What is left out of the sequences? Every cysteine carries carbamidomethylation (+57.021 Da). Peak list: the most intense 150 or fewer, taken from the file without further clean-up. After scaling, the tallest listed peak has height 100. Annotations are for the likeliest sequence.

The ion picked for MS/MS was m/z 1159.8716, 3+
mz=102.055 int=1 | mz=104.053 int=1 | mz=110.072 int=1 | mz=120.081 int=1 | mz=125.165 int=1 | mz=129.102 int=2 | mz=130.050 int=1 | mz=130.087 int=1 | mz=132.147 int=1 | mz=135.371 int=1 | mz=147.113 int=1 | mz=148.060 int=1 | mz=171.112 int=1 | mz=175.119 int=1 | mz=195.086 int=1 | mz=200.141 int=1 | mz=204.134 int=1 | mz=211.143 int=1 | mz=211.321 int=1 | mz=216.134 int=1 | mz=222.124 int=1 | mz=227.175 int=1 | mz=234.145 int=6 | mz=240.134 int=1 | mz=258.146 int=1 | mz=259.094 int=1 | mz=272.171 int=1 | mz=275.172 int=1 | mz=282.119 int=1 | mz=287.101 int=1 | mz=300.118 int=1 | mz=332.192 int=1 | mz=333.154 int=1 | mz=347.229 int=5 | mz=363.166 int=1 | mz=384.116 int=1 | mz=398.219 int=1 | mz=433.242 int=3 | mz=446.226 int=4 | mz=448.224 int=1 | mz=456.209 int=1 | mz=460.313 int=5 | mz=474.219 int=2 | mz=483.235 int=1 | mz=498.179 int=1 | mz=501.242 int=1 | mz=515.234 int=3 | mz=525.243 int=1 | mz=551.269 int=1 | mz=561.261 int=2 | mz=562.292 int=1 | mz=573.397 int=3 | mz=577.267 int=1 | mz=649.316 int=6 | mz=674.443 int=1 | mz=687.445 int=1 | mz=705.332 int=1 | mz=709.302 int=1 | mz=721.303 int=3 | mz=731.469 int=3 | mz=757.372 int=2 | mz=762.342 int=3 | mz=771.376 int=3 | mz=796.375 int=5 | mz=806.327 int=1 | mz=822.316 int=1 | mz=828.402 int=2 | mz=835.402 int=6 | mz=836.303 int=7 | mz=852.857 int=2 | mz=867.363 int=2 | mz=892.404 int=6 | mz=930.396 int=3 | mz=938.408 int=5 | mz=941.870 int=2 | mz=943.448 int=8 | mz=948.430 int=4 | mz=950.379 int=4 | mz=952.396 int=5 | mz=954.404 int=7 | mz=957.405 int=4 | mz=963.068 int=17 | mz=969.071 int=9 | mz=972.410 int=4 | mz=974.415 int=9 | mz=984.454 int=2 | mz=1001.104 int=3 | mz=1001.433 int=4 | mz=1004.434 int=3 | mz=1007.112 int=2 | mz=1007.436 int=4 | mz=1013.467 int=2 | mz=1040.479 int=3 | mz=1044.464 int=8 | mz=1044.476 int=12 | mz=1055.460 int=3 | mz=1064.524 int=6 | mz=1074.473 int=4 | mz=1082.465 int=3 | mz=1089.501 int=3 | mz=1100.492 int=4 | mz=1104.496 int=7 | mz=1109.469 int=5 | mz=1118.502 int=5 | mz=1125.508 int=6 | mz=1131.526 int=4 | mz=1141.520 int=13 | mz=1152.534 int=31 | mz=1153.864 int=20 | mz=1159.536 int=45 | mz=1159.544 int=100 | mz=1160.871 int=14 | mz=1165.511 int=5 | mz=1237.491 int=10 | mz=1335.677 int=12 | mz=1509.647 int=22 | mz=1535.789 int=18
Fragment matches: no ion series assigned
Best hit: no confident match
Neutral mass: 3476.593 Da

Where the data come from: Taxon: Bos taurus. The study examines whether GDP-tubulin can assemble into microtubules. Proteomics compares the protein content of tubulin purified from bovine brain (Total) with microtubules grown from stable GMPCPP seeds in the presence of GDP-tubulin or GTP-tubulin. Experimental condition: material: purified brain tubulin; treatment: none (purified tubulin). Protease: trypsin. Which instrument? Q Exactive HF.